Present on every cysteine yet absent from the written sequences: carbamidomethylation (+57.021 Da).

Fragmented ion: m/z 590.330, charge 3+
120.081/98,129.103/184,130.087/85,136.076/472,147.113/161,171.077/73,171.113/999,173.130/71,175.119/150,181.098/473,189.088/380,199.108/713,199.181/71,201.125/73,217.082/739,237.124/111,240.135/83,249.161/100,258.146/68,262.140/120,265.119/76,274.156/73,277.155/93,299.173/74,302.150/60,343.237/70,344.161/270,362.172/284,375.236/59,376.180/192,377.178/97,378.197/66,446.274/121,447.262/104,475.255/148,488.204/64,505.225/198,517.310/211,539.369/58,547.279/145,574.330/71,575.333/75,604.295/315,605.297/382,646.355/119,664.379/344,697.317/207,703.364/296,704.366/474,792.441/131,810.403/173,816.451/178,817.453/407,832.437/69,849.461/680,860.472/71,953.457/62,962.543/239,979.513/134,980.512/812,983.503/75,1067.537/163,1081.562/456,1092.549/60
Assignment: unassigned
Precursor neutral mass: 1767.968 Da
Some peaks fit a peptide that may have been co-isolated: SEIGQFAATVR, charge 2, m/z 589.81; its peaks: y1 = 175.119, b2 = 217.082, y3 = 375.236, y4 = 446.274, y5 = 517.310, y6 = 664.379, y7 = 792.441, y8 = 849.461, y9 = 962.543

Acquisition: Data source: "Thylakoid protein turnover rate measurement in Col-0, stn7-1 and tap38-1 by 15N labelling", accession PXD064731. Material from Arabidopsis thaliana was analysed. Conditions of this sample: strain: Col-0; genotype: wild type; treatment: 15N metabolic labelling. The digest was prepared with trypsin. Setup: Orbitrap Exploris 240, HCD.